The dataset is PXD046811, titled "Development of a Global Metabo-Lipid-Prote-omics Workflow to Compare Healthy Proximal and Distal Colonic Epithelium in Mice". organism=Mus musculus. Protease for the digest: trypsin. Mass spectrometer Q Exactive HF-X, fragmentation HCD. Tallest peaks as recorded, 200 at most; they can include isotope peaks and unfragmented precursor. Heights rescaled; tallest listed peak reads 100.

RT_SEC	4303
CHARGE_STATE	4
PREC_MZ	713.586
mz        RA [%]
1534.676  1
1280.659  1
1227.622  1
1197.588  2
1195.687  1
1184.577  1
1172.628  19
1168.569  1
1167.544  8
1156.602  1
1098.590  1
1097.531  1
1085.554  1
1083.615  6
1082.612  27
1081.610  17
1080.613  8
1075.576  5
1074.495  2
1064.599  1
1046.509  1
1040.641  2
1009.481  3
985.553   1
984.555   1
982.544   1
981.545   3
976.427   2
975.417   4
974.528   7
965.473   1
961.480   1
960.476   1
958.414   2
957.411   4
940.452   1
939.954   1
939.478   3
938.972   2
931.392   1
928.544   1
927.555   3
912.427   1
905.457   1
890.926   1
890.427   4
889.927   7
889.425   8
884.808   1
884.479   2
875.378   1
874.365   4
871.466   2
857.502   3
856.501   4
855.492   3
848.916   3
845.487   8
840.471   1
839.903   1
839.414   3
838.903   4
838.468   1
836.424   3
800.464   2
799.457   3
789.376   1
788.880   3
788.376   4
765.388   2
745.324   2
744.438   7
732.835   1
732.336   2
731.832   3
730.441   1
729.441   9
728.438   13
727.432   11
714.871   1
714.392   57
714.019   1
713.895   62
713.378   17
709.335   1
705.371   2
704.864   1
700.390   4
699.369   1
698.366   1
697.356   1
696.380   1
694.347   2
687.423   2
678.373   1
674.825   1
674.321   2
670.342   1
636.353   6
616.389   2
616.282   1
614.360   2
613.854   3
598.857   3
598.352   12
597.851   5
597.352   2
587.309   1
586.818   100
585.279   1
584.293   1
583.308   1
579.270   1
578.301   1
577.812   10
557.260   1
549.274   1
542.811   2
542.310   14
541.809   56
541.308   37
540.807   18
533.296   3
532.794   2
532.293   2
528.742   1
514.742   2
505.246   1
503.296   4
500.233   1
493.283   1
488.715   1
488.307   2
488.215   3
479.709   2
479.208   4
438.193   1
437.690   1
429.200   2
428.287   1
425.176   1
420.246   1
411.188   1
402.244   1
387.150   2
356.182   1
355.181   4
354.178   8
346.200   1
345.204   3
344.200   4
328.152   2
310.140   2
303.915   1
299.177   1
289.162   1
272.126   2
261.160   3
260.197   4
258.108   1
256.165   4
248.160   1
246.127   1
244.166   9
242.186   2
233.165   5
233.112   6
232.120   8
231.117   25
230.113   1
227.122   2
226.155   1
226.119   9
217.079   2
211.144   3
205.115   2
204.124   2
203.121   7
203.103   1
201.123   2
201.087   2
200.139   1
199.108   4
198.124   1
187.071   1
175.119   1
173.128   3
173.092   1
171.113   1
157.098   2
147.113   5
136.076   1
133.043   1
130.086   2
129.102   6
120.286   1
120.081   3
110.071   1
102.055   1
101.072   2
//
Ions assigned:
- y1, 147.113
- y2, 244.166
- y8, 960.476
- y9, 1097.531
- y9^2, 549.274
- y10, 1184.577
- y11^2, 674.321
- y12^2, 731.832
- y13^2, 788.376
- y14^2, 838.903
- y15^2, 889.425
- y16^2, 938.972
- b5, 616.282
- b6, 745.324
- b7, 874.365
- b7^2, 437.690
- b8, 975.417
- b8^2, 488.215
- b9, 1074.495
- y1-H2O, 129.102
- y1-NH3, 130.086
- y2-H2O, 226.155
- y5-NH3, 583.308
- y10-NH3, 1167.544
- b8-H2O, 957.411
- b8-H2O^2, 479.208
- b9-H2O^2, 528.742
- b10-H2O^2, 579.270
- a1, 133.043
- a2, 246.127
- precursor-NH3^4, 709.335
- immonium Q, 101.072
- immonium E, 102.055
- immonium H, 110.071
- immonium Y, 136.076
- b7^2 13C, 438.193
- b8-H2O^2 13C, 479.709
- b8^2 13C, 488.715
- y11^2 13C, 674.825
- y12^2 13C, 732.336
- y12^2 13C2, 732.835
- y13^2 13C, 788.880
- y13^2 13C2, 789.376
- y15^2 13C, 889.927
- y15^2 13C2, 890.427
- y15^2 13C3, 890.926
- y16^2 13C, 939.478
- b8-H2O 13C, 958.414
- y8 13C, 961.480
- b8 13C, 976.427
Peptide: C[Carbamidomethyl]LRGEEETVTTLDYSHC[Carbamidomethyl]SLEQVPK
Match probability: 0.90
Mods: carbamidomethylation on C1 and carbamidomethylation on C17
Molecular formula: C119H191N33O44S2
Calculated monoisotopic mass: 2850.3164 Da
Share of listed intensity explained: 14%
Backbone bonds with an ion: 14 of 23
Taxon: Mus musculus
Residues the ladder does not order: C1-E5, C17-V22
Probably co-isolated: VGVPTETGALTLNR, 2+, precursor 714.40. Ions: b2 157.098, y1 175.119, b3 256.165, y2 289.162, y3 402.244, y4 503.296, y7 744.438, y8 845.487, y9 974.528, y10 1075.576, y11 1172.628